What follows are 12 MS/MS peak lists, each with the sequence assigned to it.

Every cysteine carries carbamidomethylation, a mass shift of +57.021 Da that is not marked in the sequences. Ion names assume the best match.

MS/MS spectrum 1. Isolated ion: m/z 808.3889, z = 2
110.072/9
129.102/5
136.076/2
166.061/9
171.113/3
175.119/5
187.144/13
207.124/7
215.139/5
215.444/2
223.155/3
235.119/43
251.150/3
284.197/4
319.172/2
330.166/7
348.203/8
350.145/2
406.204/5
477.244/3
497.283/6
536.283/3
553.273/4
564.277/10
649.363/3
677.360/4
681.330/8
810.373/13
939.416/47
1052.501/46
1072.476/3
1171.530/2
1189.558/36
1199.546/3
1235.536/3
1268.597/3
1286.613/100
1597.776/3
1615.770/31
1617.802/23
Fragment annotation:
- 110.072: immonium H
- 175.119: y_1
- 187.144: a_2
- 207.124: int PH-CO
- 215.139: b_2
- 223.155: int HI-CO
- 235.119: int PH
- 251.150: int HI
- 319.172: y_3
- 330.166: b_3
- 348.203: int PHI
- 350.145: int DPH
- 406.204: y_4
- 477.244: int PHIE
- 536.283: a_5
- 553.273: y_5
- 564.277: b_5
- 649.363: a_6
- 677.360: b_6
- 681.330: y_6
- 810.373: y_7
- 939.416: y_8
- 1052.501: y_9
- 1189.558: y_10
- 1268.597: y_11-H2O
- 1286.613: y_11
- 1615.770: prec
Call: TLDPHIEEQFSSGR - very high, 99%
PTMs: none
Theoretical neutral mass: 1614.7638 Da
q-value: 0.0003
Order not fixed by the main ion series: T1-L2, S12-G13

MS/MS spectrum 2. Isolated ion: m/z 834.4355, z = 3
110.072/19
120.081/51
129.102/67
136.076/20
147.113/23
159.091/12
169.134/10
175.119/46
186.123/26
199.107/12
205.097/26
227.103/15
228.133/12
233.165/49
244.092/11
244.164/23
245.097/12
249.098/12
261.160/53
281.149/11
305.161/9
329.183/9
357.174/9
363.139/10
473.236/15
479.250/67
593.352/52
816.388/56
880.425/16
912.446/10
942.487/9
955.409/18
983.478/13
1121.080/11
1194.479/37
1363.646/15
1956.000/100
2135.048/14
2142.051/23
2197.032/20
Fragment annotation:
- 110.072: immonium H
- 120.081: immonium F
- 136.076: immonium Y
- 159.091: immonium W
- 175.119: y_1
- 199.107: int TP
- 227.103: int EP
- 233.165: a_2
- 261.160: b_2
- 593.352: y_5
- 942.487: y_8
- 1121.080: y_19(2+)
- 1956.000: y_16
- 2142.051: y_18
Call: LFVGEPVWTPYNRPHDHLPAR - high, 90%
PTMs: none
Theoretical neutral mass: 2500.2764 Da
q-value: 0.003
Order not fixed by the main ion series: L1-F2, G4-E5, P6-R13, P14-D16, H17-A20

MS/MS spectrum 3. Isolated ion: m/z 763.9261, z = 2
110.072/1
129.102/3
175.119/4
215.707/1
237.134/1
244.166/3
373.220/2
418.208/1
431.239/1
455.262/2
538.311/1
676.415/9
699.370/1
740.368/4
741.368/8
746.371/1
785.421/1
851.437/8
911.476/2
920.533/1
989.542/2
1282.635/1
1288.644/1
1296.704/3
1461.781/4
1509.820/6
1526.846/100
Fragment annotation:
- 175.119: y_1
- 418.208: y_3-NH3
- 538.311: b_5
- 676.415: y_5
- 851.437: b_8
- 989.542: y_8
- 1296.704: y_11-NH3
- 1526.846: prec
Call: VNPARPTDKLPYR - high, 90%
PTMs: none
Theoretical neutral mass: 1525.8365 Da
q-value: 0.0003
Order not fixed by the main ion series: V1-R5, P6-D8, K9-Y12

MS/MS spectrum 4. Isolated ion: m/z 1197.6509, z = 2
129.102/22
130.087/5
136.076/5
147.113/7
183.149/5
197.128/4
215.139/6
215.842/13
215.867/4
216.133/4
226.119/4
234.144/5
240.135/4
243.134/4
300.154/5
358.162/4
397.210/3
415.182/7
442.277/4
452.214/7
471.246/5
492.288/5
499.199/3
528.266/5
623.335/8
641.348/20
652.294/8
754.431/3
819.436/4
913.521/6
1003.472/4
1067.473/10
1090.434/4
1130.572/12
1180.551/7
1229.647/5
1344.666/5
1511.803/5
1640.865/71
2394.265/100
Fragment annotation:
- 300.154: int ELG
- 358.162: int LDE
- 415.182: int DELG
- 442.277: y_4
- 471.246: b_4
- 623.335: b_6-H2O
- 641.348: b_6
- 754.431: b_7
- 819.436: y_7
- 1130.572: y_10
- 1229.647: y_11
- 1344.666: y_12
- 1640.865: y_15
Call: LLDELGIPAKDVPVDEFTPLGR - high, 90%
PTMs: none
Theoretical neutral mass: 2393.2842 Da
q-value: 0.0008
Order not fixed by the main ion series: L1-E4, L5-G6, P8-K10, P13-D15, E16-T18, P19-R22

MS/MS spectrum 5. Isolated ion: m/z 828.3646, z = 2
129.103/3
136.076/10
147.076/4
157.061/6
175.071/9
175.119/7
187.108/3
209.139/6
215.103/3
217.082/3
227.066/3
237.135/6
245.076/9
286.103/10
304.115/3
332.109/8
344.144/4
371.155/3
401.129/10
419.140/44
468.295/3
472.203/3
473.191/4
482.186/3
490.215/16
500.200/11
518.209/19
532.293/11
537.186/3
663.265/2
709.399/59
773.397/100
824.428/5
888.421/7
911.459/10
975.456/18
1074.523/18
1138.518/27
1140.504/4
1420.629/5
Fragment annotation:
- 136.076: immonium Y
- 147.076: a_2
- 157.061: b_2-H2O
- 175.071: b_2
- 175.119: y_1
- 187.108: int DV-CO
- 215.103: int DV
- 217.082: int SE
- 227.066: int ED-H2O
- 245.076: int ED
- 286.103: b_3-H2O
- 304.115: b_3
- 332.109: int SED
- 344.144: int EDV
- 401.129: b_4-H2O
- 419.140: b_4
- 468.295: y_4-CH4SO
- 490.215: a_5
- 500.200: b_5-H2O
- 518.209: b_5
- 532.293: y_4
- 663.265: b_6-H2O
- 709.399: y_7-CH4SO
- 773.397: y_7
- 824.428: y_8-CH4SO
- 888.421: y_8
- 911.459: y_9-CH4SO
- 975.456: y_9
- 1074.523: y_10-CH4SO
- 1138.518: y_10
Call: SSEDVYSDPGSPM(ox)LR - very high, 99%
PTMs: oxidation on M13
Theoretical neutral mass: 1654.7145 Da
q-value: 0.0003
Order not fixed by the main ion series: P9-S11, P12-L14

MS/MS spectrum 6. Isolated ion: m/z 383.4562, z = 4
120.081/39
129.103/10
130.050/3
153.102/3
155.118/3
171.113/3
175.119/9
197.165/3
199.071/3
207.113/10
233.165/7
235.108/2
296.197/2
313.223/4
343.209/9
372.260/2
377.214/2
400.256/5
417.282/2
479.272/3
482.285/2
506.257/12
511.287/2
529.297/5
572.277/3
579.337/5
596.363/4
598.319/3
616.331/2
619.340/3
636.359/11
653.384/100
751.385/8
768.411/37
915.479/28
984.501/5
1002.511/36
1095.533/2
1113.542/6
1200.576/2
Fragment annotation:
- 120.081: immonium F
- 175.119: y_1
- 207.113: int SF-CO
- 235.108: int SF
- 296.197: b_3-NH3
- 313.223: b_3
- 343.209: y_3
- 372.260: a_4
- 400.256: b_4
- 482.285: y_4-NH3
- 511.287: b_5-H2O
- 529.297: b_5
- 579.337: y_5-NH3
- 596.363: y_5
- 598.319: b_6-H2O
- 616.331: b_6
- 636.359: y_6-NH3
- 653.384: y_6
- 751.385: y_7-NH3
- 768.411: y_7
- 915.479: y_8
- 984.501: y_9-H2O
- 1002.511: y_9
- 1113.542: y_10-H2O
- 1200.576: y_11-H2O
Call: KIASESFDGPRPAR - very high, 99%
PTMs: none
Theoretical neutral mass: 1529.7950 Da
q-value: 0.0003
Order not fixed by the main ion series: K1-A3, P10-R11, P12-A13

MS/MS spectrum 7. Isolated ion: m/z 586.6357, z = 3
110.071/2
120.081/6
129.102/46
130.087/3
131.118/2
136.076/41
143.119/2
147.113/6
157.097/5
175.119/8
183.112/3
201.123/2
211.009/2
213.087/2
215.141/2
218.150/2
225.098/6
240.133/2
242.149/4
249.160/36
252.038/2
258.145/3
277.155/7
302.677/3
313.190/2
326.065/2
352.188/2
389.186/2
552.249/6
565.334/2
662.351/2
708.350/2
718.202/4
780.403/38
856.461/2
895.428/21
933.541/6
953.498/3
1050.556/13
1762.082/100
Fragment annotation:
- 120.081: immonium F
- 129.102: a_2
- 130.087: y_1-NH3
- 136.076: immonium Y
- 147.113: y_1
- 157.097: b_2
- 183.112: y_3(2+)
- 201.123: y_2-NH3
- 218.150: y_2
- 389.186: int MEK
- 552.249: int MEKY
- 565.334: y_5
- 662.351: y_11-H2O(2+)
- 708.350: b_6
- 856.461: y_7
- 953.498: y_8
- 1050.556: y_9
Call: GVMEKYPPYQSIFAK - very high, 99%
PTMs: none
Theoretical neutral mass: 1756.8858 Da
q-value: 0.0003
Order not fixed by the main ion series: G1-V2, M3-Y6, Y9-Q10, S11-I12

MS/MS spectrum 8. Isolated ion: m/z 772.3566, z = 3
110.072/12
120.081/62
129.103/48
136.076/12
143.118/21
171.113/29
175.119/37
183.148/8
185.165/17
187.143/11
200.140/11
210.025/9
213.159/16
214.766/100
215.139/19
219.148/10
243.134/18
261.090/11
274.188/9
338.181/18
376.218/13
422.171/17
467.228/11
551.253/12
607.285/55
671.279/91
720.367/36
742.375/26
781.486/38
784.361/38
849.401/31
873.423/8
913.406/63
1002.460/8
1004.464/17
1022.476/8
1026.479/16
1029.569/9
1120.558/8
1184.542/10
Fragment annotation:
- 136.076: immonium Y
- 143.118: a_2
- 171.113: b_2
- 175.119: y_1
- 338.181: y_2
- 467.228: y_3
- 607.285: y_5-CH4SO
- 671.279: y_5
- 720.367: y_6-CH4SO
- 742.375: b_8
- 784.361: y_6
- 873.423: b_9
- 913.406: y_7
- 1002.460: b_10
- 1026.479: y_8
- 1120.558: y_10-CH4SO
- 1184.542: y_10
Call: GLAKDGAEMEEGTLEIGM(ox)EYR - very high, 99%
PTMs: oxidation on M18
Theoretical neutral mass: 2314.0457 Da
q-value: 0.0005
Order not fixed by the main ion series: G1-L2, A3-E8, G12-T13, G17-M18

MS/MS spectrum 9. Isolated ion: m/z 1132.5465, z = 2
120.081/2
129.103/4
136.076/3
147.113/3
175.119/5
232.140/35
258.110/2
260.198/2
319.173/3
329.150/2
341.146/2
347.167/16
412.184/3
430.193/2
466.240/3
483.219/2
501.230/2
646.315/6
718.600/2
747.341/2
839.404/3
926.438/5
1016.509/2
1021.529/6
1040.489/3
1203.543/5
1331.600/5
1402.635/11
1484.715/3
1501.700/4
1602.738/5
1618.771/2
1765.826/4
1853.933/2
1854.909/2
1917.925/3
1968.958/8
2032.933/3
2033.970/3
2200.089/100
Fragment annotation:
- 136.076: immonium Y
- 175.119: y_1
- 232.140: y_2
- 347.167: y_3
- 646.315: y_6
- 1016.509: y_10
- 1484.715: y_14
- 1618.771: b_14
- 1853.933: b_17-CH4SO
- 1917.925: b_17
- 1968.958: b_18-CH4SO
Call: LYM(ox)EARPLEEGLAEAIDDGR - high, 90%
PTMs: oxidation on M3
Theoretical neutral mass: 2263.0791 Da
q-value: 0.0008
Order not fixed by the main ion series: L1-R6, P7-E10, G11-E14, A15-D17

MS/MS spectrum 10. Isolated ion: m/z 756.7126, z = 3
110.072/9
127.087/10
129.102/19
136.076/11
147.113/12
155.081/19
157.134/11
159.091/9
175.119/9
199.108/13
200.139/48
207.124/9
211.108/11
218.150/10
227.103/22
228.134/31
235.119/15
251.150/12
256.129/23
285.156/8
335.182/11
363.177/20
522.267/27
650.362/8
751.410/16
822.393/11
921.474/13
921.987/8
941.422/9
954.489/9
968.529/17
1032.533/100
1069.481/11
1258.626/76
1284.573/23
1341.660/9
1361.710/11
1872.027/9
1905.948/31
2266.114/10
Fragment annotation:
- 110.072: immonium H
- 136.076: immonium Y
- 159.091: immonium W
- 175.119: y_1
- 335.182: a_4
- 363.177: b_4
- 522.267: y_4
- 650.362: y_5
- 751.410: y_6
- 1905.948: y_16
Call: GAPHPPQLLM(ox)SDAWTKPYSR - high, 90%
PTMs: oxidation on M10
Theoretical neutral mass: 2267.1157 Da
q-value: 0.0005
Order not fixed by the main ion series: G1-H4, P5-W14, P17-S19

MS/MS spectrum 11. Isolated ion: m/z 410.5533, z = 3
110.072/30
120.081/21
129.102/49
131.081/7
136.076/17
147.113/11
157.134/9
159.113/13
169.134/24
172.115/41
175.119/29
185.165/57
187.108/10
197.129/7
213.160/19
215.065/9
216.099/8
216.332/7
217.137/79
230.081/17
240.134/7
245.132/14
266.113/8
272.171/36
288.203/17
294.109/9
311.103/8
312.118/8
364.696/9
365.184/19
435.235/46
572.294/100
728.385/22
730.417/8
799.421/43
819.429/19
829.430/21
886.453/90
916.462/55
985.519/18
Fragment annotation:
- 110.072: immonium H
- 136.076: immonium Y
- 159.113: int VS-CO
- 175.119: y_1
- 185.165: int LV-CO
- 187.108: int VS
- 213.160: int LV
- 216.099: int SAG
- 217.137: a_2
- 245.132: b_2
- 272.171: y_2
- 364.696: y_6(2+)
- 435.235: y_3
- 572.294: y_4
- 728.385: y_6
- 799.421: y_7
- 886.453: y_8
- 985.519: y_9
Call: MLVSAGVHYPR - very high, 99%
PTMs: none
Theoretical neutral mass: 1228.6387 Da
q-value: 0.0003
Order not fixed by the main ion series: M1-L2, G6-V7

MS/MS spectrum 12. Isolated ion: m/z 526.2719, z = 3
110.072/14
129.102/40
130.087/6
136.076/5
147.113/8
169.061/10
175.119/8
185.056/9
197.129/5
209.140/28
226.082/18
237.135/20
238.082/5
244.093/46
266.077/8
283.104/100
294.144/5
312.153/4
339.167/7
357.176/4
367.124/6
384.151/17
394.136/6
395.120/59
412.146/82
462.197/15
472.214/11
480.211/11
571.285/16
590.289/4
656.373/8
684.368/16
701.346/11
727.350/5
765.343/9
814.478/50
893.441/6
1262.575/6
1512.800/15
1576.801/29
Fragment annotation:
- 129.102: y_1-H2O
- 130.087: y_1-NH3
- 147.113: y_1
- 472.214: b_4
- 571.285: b_5
- 656.373: a_6
- 684.368: b_6
- 701.346: y_7-CH4SO
- 765.343: y_7
- 893.441: y_8
- 1576.801: prec
Call: RGEEVLKAEEM(ox)AAK - high, 90%
PTMs: oxidation on M11
Theoretical neutral mass: 1575.7927 Da
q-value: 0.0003
Order not fixed by the main ion series: R1-E4, A8-A13

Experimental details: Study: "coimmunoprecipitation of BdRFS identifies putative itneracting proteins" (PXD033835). Derived from Brachypodium distachyon. The protease here was trypsin. Note that the instrument was Q Exactive HF. Processing: isotope clusters collapsed and converted to charge 1; other peaks left as measured.